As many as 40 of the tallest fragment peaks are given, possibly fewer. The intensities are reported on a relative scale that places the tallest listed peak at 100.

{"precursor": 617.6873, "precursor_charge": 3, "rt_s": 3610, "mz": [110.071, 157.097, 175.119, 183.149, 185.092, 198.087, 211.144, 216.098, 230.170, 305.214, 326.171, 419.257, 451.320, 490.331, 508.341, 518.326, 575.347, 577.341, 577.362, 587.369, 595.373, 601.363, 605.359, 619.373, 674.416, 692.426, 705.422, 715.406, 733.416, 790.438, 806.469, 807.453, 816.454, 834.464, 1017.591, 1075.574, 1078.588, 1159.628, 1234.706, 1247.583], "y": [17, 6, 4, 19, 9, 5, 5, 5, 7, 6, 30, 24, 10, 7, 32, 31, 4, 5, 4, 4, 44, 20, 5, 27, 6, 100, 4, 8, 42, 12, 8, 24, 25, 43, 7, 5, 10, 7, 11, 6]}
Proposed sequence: [+304.2071]-NVTNTPIDPSGK[+304.2071]
Reliability: 99%
Other contenders: none
Modified residues: a TMTpro tag on the N-terminus and a TMTpro tag on K12 | Formula: C68[13C]14H137N17[15N]4O26 | Theoretical neutral mass: 1850.0395 Da | Error: +0.3 ppm | Explained intensity: 86% | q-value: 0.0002
Ion assignments: 692.426: y4, 595.373: y3, 834.464: b5, 733.416: b4, 508.341: y2, 518.326: b2, 326.171: PID internal, 619.373: b3, 816.454: b5-H2O, 807.453: y5, 419.257: b1, 601.363: b3-H2O, 183.149: PI-CO internal, 451.320: y1, 185.092: PS internal, 806.469: a5, 715.406: b4-H2O, 490.331: a2, 1017.591: y7, 1159.628: b8, 157.097: PS-CO internal, 305.214: intact tag, 674.416: y4-H2O, 216.098: TN internal, 198.087: TN-H2O internal, 211.144: PI internal, 705.422: a4, 577.362: y3-H2O

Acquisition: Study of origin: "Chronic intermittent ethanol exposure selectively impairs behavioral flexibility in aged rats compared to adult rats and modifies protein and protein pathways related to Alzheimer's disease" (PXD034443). The biological source of the sample is Rattus norvegicus. Sample conditions: material: hippocampus; time: young adult (8 weeks old at start); tmt mix: ethanol gavage and water gavage rats; fraction: 2. The enzyme used for digestion was trypsin. MS/MS acquired on Q Exactive HF.